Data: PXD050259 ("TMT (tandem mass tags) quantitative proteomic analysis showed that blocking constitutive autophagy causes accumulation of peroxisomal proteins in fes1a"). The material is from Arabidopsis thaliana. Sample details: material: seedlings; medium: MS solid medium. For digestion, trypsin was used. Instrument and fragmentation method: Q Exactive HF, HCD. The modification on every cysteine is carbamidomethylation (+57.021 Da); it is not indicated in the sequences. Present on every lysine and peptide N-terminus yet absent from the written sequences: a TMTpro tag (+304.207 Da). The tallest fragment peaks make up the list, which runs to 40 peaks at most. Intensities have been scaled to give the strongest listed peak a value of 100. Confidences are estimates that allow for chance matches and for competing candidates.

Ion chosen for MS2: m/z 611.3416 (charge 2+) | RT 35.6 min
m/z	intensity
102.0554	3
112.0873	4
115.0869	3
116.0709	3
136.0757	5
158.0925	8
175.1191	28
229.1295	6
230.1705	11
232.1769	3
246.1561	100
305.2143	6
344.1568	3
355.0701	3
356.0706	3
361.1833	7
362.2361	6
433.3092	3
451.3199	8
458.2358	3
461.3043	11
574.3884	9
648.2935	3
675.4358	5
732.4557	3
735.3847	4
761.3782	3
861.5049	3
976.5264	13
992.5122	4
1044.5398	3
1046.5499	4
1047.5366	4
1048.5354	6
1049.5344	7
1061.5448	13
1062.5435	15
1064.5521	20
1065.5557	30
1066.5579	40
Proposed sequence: GVLTGEDAR, probability 99%
Formula: C45[13C]7H89N13[15N]2O18 | Matched intensity: 54% | Stretches of unproven order: none
Identified fragments: immonium E = 102.0554; immonium R-NH3 = 112.0873; y1-NH3 = 158.0925; y1 = 175.1191; y2-NH3 = 229.1295; y2 = 246.1561; tag ion = 305.2143; y3-NH3 = 344.1568; y3 = 361.1833; b1 = 362.2361; a2 = 433.3092; b2 = 461.3043; b3 = 574.3884; y6 = 648.2935; b4 = 675.4358; b5 = 732.4557; y7 = 761.3782; b6 = 861.5049; b7 = 976.5264